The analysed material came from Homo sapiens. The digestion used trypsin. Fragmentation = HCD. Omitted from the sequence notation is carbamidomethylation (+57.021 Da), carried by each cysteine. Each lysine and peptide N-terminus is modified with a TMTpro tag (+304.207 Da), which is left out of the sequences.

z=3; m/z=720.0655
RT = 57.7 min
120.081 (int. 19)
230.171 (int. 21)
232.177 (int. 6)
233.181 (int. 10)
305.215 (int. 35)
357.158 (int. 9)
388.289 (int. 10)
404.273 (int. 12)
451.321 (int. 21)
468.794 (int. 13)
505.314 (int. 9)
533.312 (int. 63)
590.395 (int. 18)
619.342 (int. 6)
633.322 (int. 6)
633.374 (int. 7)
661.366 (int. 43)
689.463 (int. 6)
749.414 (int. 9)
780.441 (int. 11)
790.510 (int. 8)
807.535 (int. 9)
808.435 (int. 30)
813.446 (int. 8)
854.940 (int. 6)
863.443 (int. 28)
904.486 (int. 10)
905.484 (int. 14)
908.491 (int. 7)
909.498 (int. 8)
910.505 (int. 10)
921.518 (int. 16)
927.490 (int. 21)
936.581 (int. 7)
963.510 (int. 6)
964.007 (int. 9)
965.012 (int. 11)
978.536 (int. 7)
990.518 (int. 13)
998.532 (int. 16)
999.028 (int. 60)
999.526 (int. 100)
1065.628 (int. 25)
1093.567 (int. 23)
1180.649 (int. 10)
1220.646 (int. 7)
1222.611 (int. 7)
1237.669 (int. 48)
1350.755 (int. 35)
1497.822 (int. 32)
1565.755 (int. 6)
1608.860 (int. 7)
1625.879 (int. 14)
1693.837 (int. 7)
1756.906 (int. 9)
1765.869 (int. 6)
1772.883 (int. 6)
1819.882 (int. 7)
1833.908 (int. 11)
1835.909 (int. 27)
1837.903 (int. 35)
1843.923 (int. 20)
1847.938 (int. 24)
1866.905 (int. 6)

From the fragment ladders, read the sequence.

The precursor has m/z 720.0655 and charge 3+, which gives a neutral mass of 2157.175 Da.

y series (read from the C-terminus; start 19.018, water plus a proton):
y1 451.321: +432.303 = K(+304.21)
y(n) 807.535: +356.214 = a gap, left open
y(n) 936.581: +129.046 = E
y(n) 1065.628: +129.047 = E
y(n) 1180.649: +115.021 = D
y(n) 1237.669: +57.020 = G
y(n) 1350.755: +113.086 = L/I
y(n) 1497.822: +147.067 = F
y(n) 1625.879: +128.057 = Q
Difference between MH+ and the last y ion: 532.30 = tentatively D + L/I, or E + V, or M + P, or N + N, after taking off the terminal +304.21, order unknown

b ions in order from the N-terminus, measured from a proton (1.007):
b2 533.312: +532.305 = tentatively D + L/I, or E + V, or M + P, or N + N, after taking off the terminal +304.21, order unknown
b3 661.366: +128.054 = Q
b4 808.435: +147.069 = F
b5 921.518: +113.083 = L/I
b6 978.536: +57.018 = G
b7 1093.567: +115.031 = D
b8 1222.611: +129.044 = E

From these steps alone: [532.305 Da]QFLGDEE[356.214 Da]K. Any L could be I.

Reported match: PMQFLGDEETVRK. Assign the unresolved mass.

Gap 532.305 -> [TMTpro]-PM (532.300)
Gap 356.214 -> TVR (356.217)
Total: 2157.175 Da calculated, 2157.175 Da from the precursor.

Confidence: confident, 99%
Assignments:
451.321  y1
807.535  y4
404.273  y4^2
936.581  y5
468.794  y5^2
1065.628  y6
1180.649  y7
1237.669  y8
619.342  y8^2
1350.755  y9
1497.822  y10
749.414  y10^2
1625.879  y11
813.446  y11^2
533.312  b2
661.366  b3
808.435  b4
921.518  b5
978.536  b6
1093.567  b7
1222.611  b8
590.395  y2-NH3
689.463  y3-NH3
790.510  y4-NH3
1220.646  y8-NH3
1608.860  y11-NH3
904.486  b5-NH3
505.314  a2
633.374  a3
780.441  a4
120.081  immonium F
305.215  cleaved tag